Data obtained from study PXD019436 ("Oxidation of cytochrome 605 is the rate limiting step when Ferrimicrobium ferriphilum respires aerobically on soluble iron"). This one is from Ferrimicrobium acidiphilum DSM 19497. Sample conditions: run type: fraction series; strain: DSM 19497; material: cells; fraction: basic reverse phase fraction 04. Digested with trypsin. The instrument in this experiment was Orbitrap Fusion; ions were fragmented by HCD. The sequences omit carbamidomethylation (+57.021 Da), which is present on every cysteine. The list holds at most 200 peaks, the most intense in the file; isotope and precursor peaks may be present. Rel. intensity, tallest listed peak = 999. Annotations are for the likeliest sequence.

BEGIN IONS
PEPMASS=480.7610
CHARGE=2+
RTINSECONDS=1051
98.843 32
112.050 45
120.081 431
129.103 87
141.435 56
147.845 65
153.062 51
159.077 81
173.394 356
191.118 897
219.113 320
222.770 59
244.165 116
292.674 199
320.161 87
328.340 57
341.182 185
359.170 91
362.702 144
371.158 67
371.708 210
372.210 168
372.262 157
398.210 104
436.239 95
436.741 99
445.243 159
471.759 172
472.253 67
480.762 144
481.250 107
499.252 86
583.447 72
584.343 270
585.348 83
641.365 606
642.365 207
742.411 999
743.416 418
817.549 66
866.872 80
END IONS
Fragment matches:
120.081 → immonium F
129.103 → y1-H2O
159.077 → int TG
191.118 → a2
219.113 → b2
244.165 → y2
292.674 → y5 2+
320.161 → b3
341.182 → int PDK
359.170 → b4-H2O
362.702 → y7-H2O 2+
371.158 → int TGPD
371.708 → y7 2+
372.210 → y7 2+ iso1
372.262 → y3
436.239 → y8-H2O 2+
436.741 → y8-H2O 2+ iso1
445.243 → y8 2+
471.759 → precursor-H2O 2+
472.253 → precursor-NH3 2+
480.762 → precursor 2+
584.343 → y5
585.348 → y5 iso1
641.365 → y6
642.365 → y6 iso1
742.411 → y7
743.416 → y7 iso1
Sequence: AFTGPDKPK
Probability correct: 99%
Lower-ranked matches: none
Modifications: none
Precursor error: -0.2 ppm
Explained intensity: 84%
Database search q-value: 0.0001
Organism: Ferrimicrobium acidiphilum
Order not shown by the fragments: P5-D6, P8-K9